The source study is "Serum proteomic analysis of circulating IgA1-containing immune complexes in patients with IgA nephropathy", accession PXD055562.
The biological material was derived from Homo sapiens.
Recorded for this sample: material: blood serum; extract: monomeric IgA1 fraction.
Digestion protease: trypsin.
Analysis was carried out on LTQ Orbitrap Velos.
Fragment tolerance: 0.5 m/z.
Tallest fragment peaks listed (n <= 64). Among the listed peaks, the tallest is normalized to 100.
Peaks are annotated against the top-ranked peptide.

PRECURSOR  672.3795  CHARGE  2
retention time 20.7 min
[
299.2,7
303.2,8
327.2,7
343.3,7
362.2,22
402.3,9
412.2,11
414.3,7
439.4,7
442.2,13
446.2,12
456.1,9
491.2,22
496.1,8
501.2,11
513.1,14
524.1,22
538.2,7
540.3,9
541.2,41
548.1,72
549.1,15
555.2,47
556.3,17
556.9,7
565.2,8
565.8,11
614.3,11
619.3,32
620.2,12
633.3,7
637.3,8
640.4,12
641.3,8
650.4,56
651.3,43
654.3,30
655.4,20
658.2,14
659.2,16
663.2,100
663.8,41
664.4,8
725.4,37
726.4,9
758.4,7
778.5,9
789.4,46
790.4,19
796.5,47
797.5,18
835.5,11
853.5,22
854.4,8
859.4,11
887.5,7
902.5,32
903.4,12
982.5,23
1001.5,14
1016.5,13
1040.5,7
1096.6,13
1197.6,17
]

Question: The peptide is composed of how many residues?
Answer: Length: 13 residues.

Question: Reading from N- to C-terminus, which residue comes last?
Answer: That is lysine (K).

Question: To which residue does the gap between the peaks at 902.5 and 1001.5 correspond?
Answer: The spacing of 99.0 matches valine (V), whose residue mass is 99.1.

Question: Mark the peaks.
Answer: 362.2 = y3 | 491.2 = y4 | 548.1 = y5 | 619.3 = y6 | 789.4 = y8 | 902.5 = y9 | 1001.5 = y10 | 501.2 = y10(2+) | 565.2 = y11(2+) | 343.3 = b3 | 442.2 = b4 | 555.2 = b5 | 725.4 = b7 | 796.5 = b8 | 853.5 = b9 | 982.5 = b10 | 1096.6 = b11 | 1197.6 = b12 | 538.2 = b5-17 | 650.4 = b6-18 | 778.5 = b8-18 | 835.5 = b9-18 | 414.3 = a4 | 640.4 = a6 | 663.2 = p-18(2+) | 549.1 = y5 M+1 | 556.3 = b5 M+1 | 620.2 = y6 M+1 | 726.4 = b7 M+1 | 790.4 = y8 M+1 | 797.5 = b8 M+1 | 854.4 = b9 M+1 | 903.4 = y9 M+1

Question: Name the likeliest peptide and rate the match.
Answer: LTQVLLGAGENTK
P(correct): 0.99

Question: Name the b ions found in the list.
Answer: b3, b4, b5, b7, b8, b9, b10, b11 and b12.

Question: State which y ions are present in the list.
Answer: y3, y4, y5, y6, y8, y9, y10 and y11.